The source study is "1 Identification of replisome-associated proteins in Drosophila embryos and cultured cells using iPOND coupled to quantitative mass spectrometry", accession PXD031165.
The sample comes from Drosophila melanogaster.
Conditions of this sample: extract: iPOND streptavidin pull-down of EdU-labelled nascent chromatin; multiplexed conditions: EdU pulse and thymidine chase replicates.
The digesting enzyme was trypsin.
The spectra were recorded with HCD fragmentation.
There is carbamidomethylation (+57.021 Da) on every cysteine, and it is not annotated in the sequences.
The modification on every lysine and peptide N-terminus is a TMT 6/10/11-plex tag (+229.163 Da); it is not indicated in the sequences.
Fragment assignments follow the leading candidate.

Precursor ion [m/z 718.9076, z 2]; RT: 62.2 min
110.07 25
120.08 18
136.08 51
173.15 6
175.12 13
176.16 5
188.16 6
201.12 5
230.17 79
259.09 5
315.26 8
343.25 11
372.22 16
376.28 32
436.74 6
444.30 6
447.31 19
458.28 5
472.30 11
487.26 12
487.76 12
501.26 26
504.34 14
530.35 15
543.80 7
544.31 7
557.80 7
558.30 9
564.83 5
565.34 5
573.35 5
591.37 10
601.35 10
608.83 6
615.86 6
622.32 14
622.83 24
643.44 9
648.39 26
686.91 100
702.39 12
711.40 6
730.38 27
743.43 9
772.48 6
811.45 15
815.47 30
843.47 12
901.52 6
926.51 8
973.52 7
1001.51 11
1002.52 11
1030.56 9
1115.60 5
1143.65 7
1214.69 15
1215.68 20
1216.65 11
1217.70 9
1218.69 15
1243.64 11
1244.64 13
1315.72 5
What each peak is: whole tag (230.17) | a1 (315.26) | b1 (343.25) | y1 (376.28) | a2 (444.30) | y2 (447.31) | b2 (472.30) | y3-64 (530.35) | a3 (573.35) | b3 (601.35) | y4-64 (643.44) | precursor-64^2+ (686.91) | a4 (702.39) | b4 (730.38) | y5-64 (772.48) | a5 (815.47) | b5 (843.47) | y6-64 (901.52) | b6-64 (926.51) | y7-64 (1030.56)
Candidate sequences:
1. LEEEIM[Oxidation]AK 0.99
Modified residues: oxidation on M6 | Monoisotopic mass: 1435.7998 Da | Bond coverage: 7 of 7 | Observed mass: 1435.801 Da